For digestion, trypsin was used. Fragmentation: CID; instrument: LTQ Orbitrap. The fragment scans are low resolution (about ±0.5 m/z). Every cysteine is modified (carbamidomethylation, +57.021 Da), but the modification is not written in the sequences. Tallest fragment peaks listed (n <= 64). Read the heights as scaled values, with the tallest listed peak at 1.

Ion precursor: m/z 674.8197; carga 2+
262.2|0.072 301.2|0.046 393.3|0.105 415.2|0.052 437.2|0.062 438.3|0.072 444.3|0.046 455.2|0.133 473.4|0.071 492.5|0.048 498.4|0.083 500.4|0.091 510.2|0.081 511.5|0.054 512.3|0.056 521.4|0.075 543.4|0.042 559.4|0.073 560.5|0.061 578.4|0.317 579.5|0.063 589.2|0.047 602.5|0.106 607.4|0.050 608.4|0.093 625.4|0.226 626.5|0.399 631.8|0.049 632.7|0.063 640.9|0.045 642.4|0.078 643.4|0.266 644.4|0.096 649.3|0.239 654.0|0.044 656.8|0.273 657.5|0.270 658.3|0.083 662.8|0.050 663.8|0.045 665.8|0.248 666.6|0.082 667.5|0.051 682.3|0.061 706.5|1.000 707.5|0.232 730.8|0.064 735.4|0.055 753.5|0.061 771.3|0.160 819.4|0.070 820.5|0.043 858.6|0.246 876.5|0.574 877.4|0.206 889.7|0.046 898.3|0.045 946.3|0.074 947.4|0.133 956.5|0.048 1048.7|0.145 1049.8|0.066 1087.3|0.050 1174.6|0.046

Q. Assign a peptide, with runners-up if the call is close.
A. {"DGQTAGIGAGQMSR": 0.99}

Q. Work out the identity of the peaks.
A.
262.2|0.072 [y2] 301.2|0.046 [b3] 393.3|0.105 [y3] 415.2|0.052 [?] 437.2|0.062 [?] 438.3|0.072 [?] 444.3|0.046 [?] 455.2|0.133 [b5-H2O] 473.4|0.071 [b5] 492.5|0.048 [?] 498.4|0.083 [?] 500.4|0.091 [?] 510.2|0.081 [?] 511.5|0.054 [?] 512.3|0.056 [b6-H2O] 521.4|0.075 [y4] 543.4|0.042 [?] 559.4|0.073 [?] 560.5|0.061 [?] 578.4|0.317 [y5] 579.5|0.063 [y5 iso1] 589.2|0.047 [?] 602.5|0.106 [?] 607.4|0.050 [?] 608.4|0.093 [y13-H2O^2] 625.4|0.226 [b7-H2O] 626.5|0.399 [b7-NH3] 631.8|0.049 [?] 632.7|0.063 [?] 640.9|0.045 [?] 642.4|0.078 [?] 643.4|0.266 [b7] 644.4|0.096 [b7 iso1] 649.3|0.239 [y6] 654.0|0.044 [?] 656.8|0.273 [?] 657.5|0.270 [?] 658.3|0.083 [?] 662.8|0.050 [?] 663.8|0.045 [?] 665.8|0.248 [p-H2O^2] 666.6|0.082 [?] 667.5|0.051 [?] 682.3|0.061 [b8-H2O] 706.5|1.000 [y7] 707.5|0.232 [y7 iso1] 730.8|0.064 [?] 735.4|0.055 [?] 753.5|0.061 [b9-H2O] 771.3|0.160 [b9] 819.4|0.070 [y8] 820.5|0.043 [y8 iso1] 858.6|0.246 [y9-H2O] 876.5|0.574 [y9] 877.4|0.206 [y9 iso1] 889.7|0.046 [?] 898.3|0.045 [?] 946.3|0.074 [?] 947.4|0.133 [y10] 956.5|0.048 [b11] 1048.7|0.145 [y11] 1049.8|0.066 [y11 iso1] 1087.3|0.050 [?] 1174.6|0.046 [b13]

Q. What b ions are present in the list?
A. b3, b5, b7, b9, b11 and b13.

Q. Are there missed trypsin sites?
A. The peptide contains none.

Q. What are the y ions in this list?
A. y2, y3, y4, y5, y6, y7, y8, y9, y10 and y11.

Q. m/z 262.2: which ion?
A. You are looking at y2 at m/z 262.2, which corresponds to the last 2 residues (SR), charge 1+.